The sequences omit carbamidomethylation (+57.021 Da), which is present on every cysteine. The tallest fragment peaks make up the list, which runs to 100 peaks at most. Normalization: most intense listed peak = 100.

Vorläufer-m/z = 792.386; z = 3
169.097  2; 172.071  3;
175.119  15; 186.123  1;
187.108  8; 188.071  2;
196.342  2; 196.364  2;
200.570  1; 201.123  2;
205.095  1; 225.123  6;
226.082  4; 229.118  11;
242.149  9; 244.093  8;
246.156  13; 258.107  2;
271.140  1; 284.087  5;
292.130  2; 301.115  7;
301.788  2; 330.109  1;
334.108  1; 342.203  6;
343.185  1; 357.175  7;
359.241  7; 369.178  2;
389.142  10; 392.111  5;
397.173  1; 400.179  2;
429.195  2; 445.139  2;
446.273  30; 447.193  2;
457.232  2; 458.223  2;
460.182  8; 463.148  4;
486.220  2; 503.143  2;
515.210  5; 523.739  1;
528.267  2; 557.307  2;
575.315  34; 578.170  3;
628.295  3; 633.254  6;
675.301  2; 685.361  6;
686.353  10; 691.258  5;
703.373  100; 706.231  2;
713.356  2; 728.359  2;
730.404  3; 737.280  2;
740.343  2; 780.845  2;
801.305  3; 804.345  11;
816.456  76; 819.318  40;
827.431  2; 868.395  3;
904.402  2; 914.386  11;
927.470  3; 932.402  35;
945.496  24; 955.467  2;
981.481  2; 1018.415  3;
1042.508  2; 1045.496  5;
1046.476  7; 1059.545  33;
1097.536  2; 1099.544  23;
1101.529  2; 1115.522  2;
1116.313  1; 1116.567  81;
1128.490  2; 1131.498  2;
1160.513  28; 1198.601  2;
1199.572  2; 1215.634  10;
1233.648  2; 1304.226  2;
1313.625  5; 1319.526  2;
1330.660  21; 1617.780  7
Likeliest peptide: LQDEM[Oxidation]ADLLDVGNEIQESLAR
Posterior probability: 99%
Modified residues: oxidation on M5 | Calculated mass: 2374.1322 Da | Backbone bonds with an ion: 18 of 20 | Organism: Sordaria macrospora | Precursor neutral mass: 2374.136 Da
Peak labels:
175.12	y1+ +R
246.16	y2+ +A
359.24	y3+ +L
446.27	y4+ +S
575.32	y5+ +E
703.37	y6+ +Q
816.46	y7+ +I
945.50	y8+ +E
1059.55	y9+ +N
1116.57	y10+ +G
1215.63	y11+ +V
1330.66	y12+ +D
242.15	b2+ +LQ
357.18	b3+ +D
486.22	b4+ +E
633.25	b5+ +M[Oxidation]
819.32	b7+ +AD
932.40	b8+ +L
1045.50	b9+ +L
1160.51	b10+ +D
557.31	y5-H2O+
685.36	y6-H2O+
686.35	y6-NH3+
343.19	y6-H2O++
1042.51	y9-NH3+
1099.54	y10-NH3+
1198.60	y11-NH3+
1313.63	y12-NH3+
827.43	y15-H2O++
225.12	b2-NH3+
801.31	b7-H2O+
914.39	b8-H2O+
458.22	a4+
904.40	a8+
172.07	int(GN)
201.12	int(SL)
229.12	int(DL)
244.09	int(QD)
258.11	int(QE)
271.14	int(VGN)
301.12	int(GNE)
334.11	int(M[Oxidation]AD)
342.20	int(DLL)
392.11	int(DEM[Oxidation])
447.19	int(M[Oxidation]ADL)
457.23	int(DLLD)
463.15	int(DEM[Oxidation]A)

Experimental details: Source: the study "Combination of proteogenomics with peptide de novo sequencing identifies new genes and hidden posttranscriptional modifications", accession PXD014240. Organism of origin: Sordaria macrospora. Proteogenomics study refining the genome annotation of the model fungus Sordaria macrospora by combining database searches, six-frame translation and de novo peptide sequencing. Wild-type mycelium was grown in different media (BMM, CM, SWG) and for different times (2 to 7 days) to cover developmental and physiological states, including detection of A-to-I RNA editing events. Experimental condition: strain: R19027 (wild type); genotype: wild type; genome: PRJNA391581; material: mycelium; time: 7 days; medium: BMM liquid medium; method: trypsin digestion, pH 8. enzyme=trypsin.